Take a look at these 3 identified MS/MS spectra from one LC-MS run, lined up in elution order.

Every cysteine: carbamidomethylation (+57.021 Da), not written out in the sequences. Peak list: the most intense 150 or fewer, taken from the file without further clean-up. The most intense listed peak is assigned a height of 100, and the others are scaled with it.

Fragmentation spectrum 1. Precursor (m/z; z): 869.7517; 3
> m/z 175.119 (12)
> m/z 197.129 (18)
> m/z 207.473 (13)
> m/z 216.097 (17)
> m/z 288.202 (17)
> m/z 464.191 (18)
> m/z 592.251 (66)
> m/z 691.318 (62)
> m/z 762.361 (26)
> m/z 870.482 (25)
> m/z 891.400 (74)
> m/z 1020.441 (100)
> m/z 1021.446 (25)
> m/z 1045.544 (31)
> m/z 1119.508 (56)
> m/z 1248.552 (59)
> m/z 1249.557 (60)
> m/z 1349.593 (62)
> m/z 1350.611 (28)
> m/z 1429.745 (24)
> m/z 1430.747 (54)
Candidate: KKMDADLSQLQTEVEEAVQECR, 0.90
Precursor error: +0.6 ppm
Fragment ions: 1020.441 y8+ | 891.400 y7+ | 592.251 y4+ | 1349.593 y11+ | 691.318 y5+ | 1249.557 y10+ iso1 | 1248.552 y10+ | 1119.508 y9+ | 762.361 y6+ | 1021.446 y8+ iso1 | 464.191 y3+ | 216.097 int SQ | 175.119 y1+

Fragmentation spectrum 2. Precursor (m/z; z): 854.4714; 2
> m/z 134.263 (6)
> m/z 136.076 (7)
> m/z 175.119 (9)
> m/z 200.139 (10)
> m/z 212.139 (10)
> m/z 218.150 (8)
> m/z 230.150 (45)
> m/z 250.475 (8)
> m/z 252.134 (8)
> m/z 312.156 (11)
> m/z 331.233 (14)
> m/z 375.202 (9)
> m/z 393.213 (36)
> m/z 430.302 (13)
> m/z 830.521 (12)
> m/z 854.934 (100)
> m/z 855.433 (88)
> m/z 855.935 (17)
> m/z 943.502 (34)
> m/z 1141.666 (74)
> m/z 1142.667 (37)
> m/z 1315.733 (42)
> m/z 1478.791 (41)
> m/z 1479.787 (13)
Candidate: TKYSSPVDMLGVVLAK, 0.90
Precursor error: +0.3 ppm
Fragment ions: 1141.666 y11+ | 230.150 b2+ | 1315.733 y13+ | 1478.791 y14+ | 1142.667 y11+ iso1 | 393.213 b3+ | 331.233 y3+ | 1479.787 y14+ iso1 | 430.302 y4+ | 830.521 y8+ | 312.156 int PVD | 212.139 b2-H2O+ | 200.139 y2-H2O+ | 375.202 b3-H2O+ | 218.150 y2+ | 136.076 Y immonium

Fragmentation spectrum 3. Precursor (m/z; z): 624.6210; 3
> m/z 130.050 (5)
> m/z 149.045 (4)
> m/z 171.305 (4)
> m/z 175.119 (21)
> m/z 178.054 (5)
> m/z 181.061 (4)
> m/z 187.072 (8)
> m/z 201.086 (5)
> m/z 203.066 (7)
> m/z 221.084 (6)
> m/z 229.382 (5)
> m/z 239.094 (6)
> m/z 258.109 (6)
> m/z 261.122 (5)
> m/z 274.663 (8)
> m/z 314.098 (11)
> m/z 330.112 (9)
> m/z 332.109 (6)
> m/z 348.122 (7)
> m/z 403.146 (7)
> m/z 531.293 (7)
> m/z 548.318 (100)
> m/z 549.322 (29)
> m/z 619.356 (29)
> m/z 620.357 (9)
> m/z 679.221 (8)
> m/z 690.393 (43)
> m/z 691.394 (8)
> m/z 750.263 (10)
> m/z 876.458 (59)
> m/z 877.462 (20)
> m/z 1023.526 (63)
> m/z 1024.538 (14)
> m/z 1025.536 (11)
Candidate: [+42.0106]-SSDAEM[+15.9949]AVFGEAAPYLR, 0.99
Precursor error: +0.2 ppm
Fragment ions: 548.318 y4+ | 1023.526 y9+ | 876.458 y8+ | 690.393 y6+ | 549.322 y4+ iso1 | 619.356 y5+ | 175.119 y1+ | 877.462 y8+ iso1 | 1024.538 y9+ iso1 | 1025.536 y9+ iso2 | 314.098 b3-H2O+ | 750.263 b7+ | 620.357 y5+ iso1 | 330.112 int AEM[+15.9949]-H2O | 679.221 b6+ | 274.663 y4++ | 691.394 y6+ iso1 | 187.072 int DA | 403.146 b4+ | 531.293 y4-NH3+ | 203.066 int SD | 348.122 int AEM[+15.9949] | 258.109 int GEA | 332.109 b3+ | 130.050 b1+ | 201.086 int AE | 261.122 int PY

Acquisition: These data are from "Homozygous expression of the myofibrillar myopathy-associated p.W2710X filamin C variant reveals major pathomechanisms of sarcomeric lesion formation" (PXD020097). The sample is from Mus musculus. Recorded for this sample: material: soleus muscle fiber sarcoplasm, laser-microdissected; extract: tryptic digest. Protease: trypsin. The instrument used was Q Exactive.